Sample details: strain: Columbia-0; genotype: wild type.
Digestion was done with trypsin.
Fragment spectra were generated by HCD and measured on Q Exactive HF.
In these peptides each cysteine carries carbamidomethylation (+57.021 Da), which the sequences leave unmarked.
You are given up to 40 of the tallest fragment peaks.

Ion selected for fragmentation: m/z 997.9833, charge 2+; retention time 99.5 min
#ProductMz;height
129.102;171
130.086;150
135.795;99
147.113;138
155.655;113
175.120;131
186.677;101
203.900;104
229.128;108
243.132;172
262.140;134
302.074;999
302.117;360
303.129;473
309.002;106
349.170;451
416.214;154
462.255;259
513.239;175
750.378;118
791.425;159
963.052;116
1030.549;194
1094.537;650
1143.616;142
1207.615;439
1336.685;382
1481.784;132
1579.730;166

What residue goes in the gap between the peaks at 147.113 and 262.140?
The gap is 115.027, which matches aspartate (D), residue mass 115.027.

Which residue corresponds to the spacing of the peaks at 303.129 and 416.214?
That is a gap of 113.085, so it matches leucine or isoleucine (L/I) (residue mass 113.084).

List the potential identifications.
TSNLNEELGM(+15.99)VDTILSDK
Confidence: 0.99
Runners-up: none close

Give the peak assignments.
y1-H2O 129.102
y1-NH3 130.086
y1 147.113
internal EL 243.132
y2 262.140
b3 303.129
y3 349.170
b4 416.214
y4 462.255
y7 791.425
y10 1094.537
y11-CH4SO 1143.616
y11 1207.615
y12 1336.685
y14 1579.730

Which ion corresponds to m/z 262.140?
The ion y2 gives the peak at m/z 262.140; it corresponds to the last 2 residues (DK), charge 1+.

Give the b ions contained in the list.
b3 and b4.

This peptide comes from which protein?
Phospholipid-transporting ATPase 10 (ALA10, Q9LI83), residues 414 to 431 (not unique: other genes encoding it, 5).